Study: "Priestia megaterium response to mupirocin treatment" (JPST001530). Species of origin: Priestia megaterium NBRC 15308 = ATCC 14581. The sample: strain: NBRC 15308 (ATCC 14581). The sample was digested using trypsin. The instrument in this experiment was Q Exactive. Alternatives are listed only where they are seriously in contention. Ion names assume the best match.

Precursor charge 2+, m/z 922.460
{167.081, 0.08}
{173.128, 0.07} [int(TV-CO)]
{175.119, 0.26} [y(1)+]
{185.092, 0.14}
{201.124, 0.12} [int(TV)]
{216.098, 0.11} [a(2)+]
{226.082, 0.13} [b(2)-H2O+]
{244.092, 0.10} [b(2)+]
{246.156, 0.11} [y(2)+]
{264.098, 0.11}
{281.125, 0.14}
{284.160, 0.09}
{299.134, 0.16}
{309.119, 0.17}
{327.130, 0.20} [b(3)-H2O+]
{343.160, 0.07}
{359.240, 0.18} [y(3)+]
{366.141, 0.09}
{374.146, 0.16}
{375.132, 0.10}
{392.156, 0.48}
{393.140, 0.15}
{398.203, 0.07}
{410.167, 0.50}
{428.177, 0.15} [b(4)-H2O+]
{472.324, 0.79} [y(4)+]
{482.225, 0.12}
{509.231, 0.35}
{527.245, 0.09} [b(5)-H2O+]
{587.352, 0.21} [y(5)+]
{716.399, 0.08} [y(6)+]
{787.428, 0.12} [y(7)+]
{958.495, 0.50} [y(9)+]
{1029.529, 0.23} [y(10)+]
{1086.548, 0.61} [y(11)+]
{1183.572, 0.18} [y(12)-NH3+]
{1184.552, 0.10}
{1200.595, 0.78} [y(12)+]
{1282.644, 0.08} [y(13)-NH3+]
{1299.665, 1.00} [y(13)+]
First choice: ENTTVVNGAGNAEDILAR [99%]
Modified residues: none
Calculated monoisotopic mass: 1842.9072 Da
Share of listed intensity explained: 66%
Backbone bonds with an ion: 13 of 17
Source protein: Chaperonin GroEL (groL, A0A0B6APH8)
Organism: Priestia megaterium